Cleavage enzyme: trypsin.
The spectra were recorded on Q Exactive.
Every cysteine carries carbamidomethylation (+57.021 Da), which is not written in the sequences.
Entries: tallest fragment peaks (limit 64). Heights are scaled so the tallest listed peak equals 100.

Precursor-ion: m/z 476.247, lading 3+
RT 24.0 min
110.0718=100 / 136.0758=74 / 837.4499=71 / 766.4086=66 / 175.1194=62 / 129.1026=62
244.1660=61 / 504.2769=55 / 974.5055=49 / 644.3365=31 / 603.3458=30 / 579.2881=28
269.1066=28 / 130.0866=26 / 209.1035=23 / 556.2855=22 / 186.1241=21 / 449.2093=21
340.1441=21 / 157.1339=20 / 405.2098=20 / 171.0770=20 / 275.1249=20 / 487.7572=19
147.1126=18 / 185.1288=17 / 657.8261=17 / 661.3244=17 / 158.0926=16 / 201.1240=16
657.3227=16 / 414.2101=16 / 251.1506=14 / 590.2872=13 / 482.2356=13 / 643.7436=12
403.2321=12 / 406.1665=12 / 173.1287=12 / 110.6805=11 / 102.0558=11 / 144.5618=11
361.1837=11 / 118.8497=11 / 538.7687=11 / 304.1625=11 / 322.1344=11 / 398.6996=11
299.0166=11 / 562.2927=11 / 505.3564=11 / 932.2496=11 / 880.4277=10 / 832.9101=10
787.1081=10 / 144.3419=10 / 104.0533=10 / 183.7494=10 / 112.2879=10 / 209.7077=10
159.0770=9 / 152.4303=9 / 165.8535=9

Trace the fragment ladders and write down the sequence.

The precursor appears at m/z 476.247 with charge 3+; its neutral mass is 1425.719 Da.

y series | from C-terminus | start H2O + H+ (19.018):
y1 175.1194: +156.1016 = R
y2 304.1625: +129.0431 = E
y3 405.2098: +101.0473 = T
y4 504.2769: +99.0671 = V
y5 603.3458: +99.0689 = V
y6 766.4086: +163.0628 = Y
y7 837.4499: +71.0413 = A
y8 974.5055: +137.0556 = H
Whole peptide (MH+) minus the last y ion: 452.22 = a gap, left open

b ladder from the N-terminus, baseline proton = 1.007:
b2 185.1288: +184.1215 = a gap that could be A + L/I
b 590.2872: +405.1584 = a gap, left open
b 661.3244: +71.0372 = A

Given the precursor mass, the b ion at 185.1288 and the y ion at 974.5055 break bonds that are 268.10 apart: a gap that could be H + M

Result: [184.1215 Da][268.10 Da]HAYVVTER, incomplete where a mass is shown.

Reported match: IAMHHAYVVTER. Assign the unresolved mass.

184.1215 Da is IA, whose residues add up to 184.121.
268.10 Da is MH, whose residues add up to 268.099.
Calculated mass 1425.719 Da; observed 1425.719 Da.

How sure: 0.99
Identified fragments:
175.1194 → y1
304.1625 → y2
405.2098 → y3
504.2769 → y4
603.3458 → y5
766.4086 → y6
837.4499 → y7
974.5055 → y8
487.7572 → y8++
556.2855 → y9++
657.3227 → y11++
185.1288 → b2
590.2872 → b5
661.3244 → b6
562.2927 → b10++
158.0926 → y1-NH3
157.1339 → a2
173.1287 → int. VT-CO
201.1240 → int. VT
209.1035 → int. HA
269.1066 → int. MH
275.1249 → int. HH
340.1441 → int. AMH
406.1665 → int. MHH
102.0558 → Imm-E
104.0533 → Imm-M
110.0718 → Imm-H
136.0758 → Imm-Y
657.8261 → y11++ isotope